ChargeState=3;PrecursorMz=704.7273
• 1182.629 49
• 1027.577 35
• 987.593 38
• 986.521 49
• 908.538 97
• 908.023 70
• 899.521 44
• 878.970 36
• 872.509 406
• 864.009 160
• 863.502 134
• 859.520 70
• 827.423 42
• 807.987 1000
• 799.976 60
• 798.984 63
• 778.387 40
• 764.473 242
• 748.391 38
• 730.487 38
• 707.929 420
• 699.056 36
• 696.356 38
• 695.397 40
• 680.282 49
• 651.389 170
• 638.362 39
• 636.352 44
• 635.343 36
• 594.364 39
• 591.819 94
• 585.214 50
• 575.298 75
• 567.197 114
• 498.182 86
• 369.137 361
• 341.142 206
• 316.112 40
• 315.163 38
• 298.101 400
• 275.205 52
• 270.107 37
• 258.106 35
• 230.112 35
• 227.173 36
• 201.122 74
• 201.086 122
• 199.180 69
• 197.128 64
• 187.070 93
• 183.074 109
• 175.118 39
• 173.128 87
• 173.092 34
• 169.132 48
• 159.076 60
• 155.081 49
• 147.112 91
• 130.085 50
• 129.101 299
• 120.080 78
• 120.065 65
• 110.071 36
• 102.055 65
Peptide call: [Gln->pyro-Glu]-QADAESIINSLKESIAALKK
Match probability: 90%
PTMs: cyclisation to pyroglutamate on the N-terminus | Calculated monoisotopic mass: 2111.1474 Da | Precursor error: +6.0 ppm | Bonds covered: 13 of 19 | Organism: Bacteroides intestinalis | Observed mass: 2111.160 Da | Residues whose order the peaks leave open: Q1-A2, S10-K12, S14-A16, A17-L18
Fragment annotation:
102.055 → imm(E)
129.101 → y1-H2O
130.085 → y1-NH3
147.112 → y1
155.081 → a2
159.076 → int(AD-CO)
173.092 → int(AE-CO)
173.128 → int(SI-CO)
183.074 → b2
187.070 → int(AD)
199.180 → int(II-CO)
201.086 → int(AE)
201.122 → int(SI)
227.173 → int(II)
258.106 → int(ADA)
270.107 → a3
275.205 → y2
298.101 → b3
315.163 → int(INS)
316.112 → int(DAE)
341.142 → a4
369.137 → b4
498.182 → b5
567.197 → b6-H2O
585.214 → b6
594.364 → y11++
651.389 → y12++
680.282 → b7-H2O
699.056 → precursor-NH3+++
707.929 → y13++
730.487 → y7
764.473 → y14++
798.984 → y15-H2O++
807.987 → y15++
827.423 → b16++
859.520 → y8
863.502 → y16-H2O++
864.009 → y16-NH3++
872.509 → y16++
899.521 → y17-NH3++
908.023 → y17++

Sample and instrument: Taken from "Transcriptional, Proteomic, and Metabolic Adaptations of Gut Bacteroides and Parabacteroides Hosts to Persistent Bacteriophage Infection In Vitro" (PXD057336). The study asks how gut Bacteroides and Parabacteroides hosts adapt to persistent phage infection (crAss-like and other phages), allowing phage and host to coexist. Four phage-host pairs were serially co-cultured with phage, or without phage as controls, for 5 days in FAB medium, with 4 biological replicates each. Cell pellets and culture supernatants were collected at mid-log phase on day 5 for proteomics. Digestion enzyme: trypsin. Setup: Orbitrap Exploris 480, HCD.